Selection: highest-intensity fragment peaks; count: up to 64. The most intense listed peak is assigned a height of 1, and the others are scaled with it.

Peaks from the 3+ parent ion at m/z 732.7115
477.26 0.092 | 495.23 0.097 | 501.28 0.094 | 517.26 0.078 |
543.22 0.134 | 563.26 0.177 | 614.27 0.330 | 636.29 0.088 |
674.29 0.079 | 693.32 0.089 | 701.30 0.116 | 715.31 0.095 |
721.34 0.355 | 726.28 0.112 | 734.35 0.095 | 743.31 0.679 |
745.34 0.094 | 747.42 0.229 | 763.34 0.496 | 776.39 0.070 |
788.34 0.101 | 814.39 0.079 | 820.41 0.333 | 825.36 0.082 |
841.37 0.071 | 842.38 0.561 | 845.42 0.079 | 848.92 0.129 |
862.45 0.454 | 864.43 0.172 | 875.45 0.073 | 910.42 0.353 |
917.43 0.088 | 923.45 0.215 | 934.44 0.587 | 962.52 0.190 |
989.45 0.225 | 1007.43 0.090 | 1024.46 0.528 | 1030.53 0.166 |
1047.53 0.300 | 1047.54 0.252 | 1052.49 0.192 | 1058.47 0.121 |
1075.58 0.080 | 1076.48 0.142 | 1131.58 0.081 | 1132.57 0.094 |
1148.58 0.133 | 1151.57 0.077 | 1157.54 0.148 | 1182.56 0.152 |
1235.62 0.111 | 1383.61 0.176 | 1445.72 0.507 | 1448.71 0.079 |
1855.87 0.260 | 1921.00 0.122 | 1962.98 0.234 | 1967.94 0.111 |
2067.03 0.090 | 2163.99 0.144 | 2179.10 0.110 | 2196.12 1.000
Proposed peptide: KVIC[Carbamidomethyl]FVDVSTLNVEDKDSK - 99%
Modifications: carbamidomethylation on C4
Formula: C95H158N24O33S
Theoretical neutral mass: 2195.1144 Da
Precursor mass error: -0.8 ppm
Backbone bonds with an ion: 12 of 18
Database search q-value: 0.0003
Precursor neutral mass: 2195.113 Da
Ions assigned: 477.26 -> y4, 501.28 -> b4, 721.34 -> y6, 747.42 -> b6, 820.41 -> y7, 845.42 -> b7-NH3, 862.45 -> b7, 917.43 -> y8-NH3, 934.44 -> y8, 1030.53 -> b9-H2O, 1047.53 -> y9, 1131.58 -> b10-H2O, 1132.57 -> b10-NH3, 1148.58 -> y10, 1235.62 -> y11, 1855.87 -> y16, 1962.98 -> b17, 2196.12 -> parent

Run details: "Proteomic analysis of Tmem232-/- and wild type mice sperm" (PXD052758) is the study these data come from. In terms of species, the sample is from Mus musculus. Sample conditions: material: sperm from caudal epididymis; time: 8 weeks old; multiplexed genotypes: Tmem232 knockout and wild type. Protein digestion was performed with trypsin. Source instrument: timsTOF Pro. These are deconvoluted peaks, so an ion of higher charge, the precursor included, can appear at its 1+ m/z.